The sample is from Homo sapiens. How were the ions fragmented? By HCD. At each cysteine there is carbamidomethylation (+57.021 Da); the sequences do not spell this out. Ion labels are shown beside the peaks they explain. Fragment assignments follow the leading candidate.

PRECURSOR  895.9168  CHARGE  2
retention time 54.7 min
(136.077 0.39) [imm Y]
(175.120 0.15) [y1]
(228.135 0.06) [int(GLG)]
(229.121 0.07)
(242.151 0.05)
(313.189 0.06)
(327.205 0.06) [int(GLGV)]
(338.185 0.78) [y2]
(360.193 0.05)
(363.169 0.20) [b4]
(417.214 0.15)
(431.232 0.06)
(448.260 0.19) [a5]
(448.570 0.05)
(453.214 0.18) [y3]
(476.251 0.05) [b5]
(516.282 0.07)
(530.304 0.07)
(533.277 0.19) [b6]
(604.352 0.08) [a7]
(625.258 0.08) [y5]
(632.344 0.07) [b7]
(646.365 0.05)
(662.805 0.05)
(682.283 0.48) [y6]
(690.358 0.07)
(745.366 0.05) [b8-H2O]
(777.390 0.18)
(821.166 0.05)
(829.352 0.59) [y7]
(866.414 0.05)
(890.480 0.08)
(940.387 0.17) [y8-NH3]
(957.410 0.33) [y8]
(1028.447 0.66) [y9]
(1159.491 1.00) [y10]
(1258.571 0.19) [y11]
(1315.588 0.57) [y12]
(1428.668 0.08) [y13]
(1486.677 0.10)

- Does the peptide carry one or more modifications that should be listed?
  Nope.

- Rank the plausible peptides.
  1. AAYGLGVMAQFGGDDYR	confident, 99%

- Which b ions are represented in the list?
  b4, b5, b6 and b7.